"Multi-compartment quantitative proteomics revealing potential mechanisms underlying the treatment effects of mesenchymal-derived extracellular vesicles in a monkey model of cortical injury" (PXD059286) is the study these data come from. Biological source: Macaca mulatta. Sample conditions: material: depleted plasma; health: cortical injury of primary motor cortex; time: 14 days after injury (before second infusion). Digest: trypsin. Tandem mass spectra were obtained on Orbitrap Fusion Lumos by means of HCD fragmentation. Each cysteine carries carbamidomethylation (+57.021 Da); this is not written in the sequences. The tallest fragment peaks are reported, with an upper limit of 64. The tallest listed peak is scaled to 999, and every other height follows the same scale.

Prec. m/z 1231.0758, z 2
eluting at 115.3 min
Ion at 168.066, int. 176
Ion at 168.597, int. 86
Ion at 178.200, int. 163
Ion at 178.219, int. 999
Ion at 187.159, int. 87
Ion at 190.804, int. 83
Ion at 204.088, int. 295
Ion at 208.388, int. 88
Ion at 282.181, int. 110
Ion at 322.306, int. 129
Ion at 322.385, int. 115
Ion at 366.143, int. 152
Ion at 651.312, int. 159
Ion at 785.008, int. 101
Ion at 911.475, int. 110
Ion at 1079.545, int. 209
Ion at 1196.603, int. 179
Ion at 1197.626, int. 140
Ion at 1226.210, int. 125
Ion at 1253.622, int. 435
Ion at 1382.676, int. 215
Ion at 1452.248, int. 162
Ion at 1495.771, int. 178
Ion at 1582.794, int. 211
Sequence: VTVSCSGGMSLEGPSTFLCGSSLK
Certainty: 0.90
Formula: C102H169N27O37S3; Matched intensity: 34%; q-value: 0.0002; Residues whose order the peaks leave open: V1-M9, P14-T16, F17-L18, C19-K24
Ions assigned: 651.312 (y6), 911.475 (y8), 1196.603 (y11), 1253.622 (y12), 1382.676 (y13), 1495.771 (y14), 1582.794 (y15), 282.181 (b3-H2O)